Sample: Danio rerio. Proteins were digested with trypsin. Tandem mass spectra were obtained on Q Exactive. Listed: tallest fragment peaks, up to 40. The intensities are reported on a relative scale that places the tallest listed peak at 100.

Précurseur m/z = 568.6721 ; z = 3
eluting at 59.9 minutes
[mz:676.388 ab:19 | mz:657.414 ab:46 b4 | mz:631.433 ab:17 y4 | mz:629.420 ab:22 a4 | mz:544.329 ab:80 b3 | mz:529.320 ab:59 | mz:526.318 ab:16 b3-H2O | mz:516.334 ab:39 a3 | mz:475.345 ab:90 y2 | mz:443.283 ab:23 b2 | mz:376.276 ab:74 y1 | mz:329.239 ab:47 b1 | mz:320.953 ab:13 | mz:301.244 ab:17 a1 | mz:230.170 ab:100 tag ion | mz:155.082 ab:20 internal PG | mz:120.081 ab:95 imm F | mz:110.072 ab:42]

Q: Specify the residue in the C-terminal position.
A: Residue: lysine (K).

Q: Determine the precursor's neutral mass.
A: 1702.994 Da, i.e. (m/z − 1.00728) × 3.

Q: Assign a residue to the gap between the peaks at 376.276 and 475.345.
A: The match is valine (V): gap 99.069, residue mass 99.068.

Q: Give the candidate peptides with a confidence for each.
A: [TMT6plex]-VNTIPGFDGVVK[TMT6plex]
Posterior probability: 99%
Lower-ranked matches: nothing close

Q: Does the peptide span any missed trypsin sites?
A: There are none.

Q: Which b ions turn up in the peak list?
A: b1, b2, b3 and b4.